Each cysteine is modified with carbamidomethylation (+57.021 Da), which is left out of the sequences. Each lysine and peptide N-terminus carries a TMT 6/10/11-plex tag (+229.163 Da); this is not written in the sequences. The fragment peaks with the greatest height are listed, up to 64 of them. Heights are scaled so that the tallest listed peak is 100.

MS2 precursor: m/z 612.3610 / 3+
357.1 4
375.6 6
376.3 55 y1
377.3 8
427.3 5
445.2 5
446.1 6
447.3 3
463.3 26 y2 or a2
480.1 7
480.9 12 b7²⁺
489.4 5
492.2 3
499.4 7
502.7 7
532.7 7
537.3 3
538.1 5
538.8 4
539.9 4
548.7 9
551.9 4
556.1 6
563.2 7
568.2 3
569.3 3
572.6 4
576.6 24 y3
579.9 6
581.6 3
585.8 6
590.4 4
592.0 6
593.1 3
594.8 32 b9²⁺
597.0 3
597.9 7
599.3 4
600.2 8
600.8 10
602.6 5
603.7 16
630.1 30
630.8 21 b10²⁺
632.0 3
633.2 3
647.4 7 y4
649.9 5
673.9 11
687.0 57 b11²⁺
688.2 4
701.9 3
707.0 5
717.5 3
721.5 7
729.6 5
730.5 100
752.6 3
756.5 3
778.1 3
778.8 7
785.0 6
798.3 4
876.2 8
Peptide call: M[+15.9949]NSVVALDLAISK
Est. probability: 99%
Monoisotopic mass: 1834.0640 Da | Precursor error: -1.5 ppm | Intensity explained: 36% | Bond coverage: 5 of 12 | From protein: Nidogen-1 (NID1, P14543) | Neutral mass: 1834.061 Da | Stretches of unproven order: M1-L7, D8-L9

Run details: The sample analysed here came from Homo sapiens. Proteins were subjected to digestion with trypsin. Spectra were recorded on Orbitrap Fusion using CID fragmentation. Expect fragment mass errors of up to 0.5 m/z.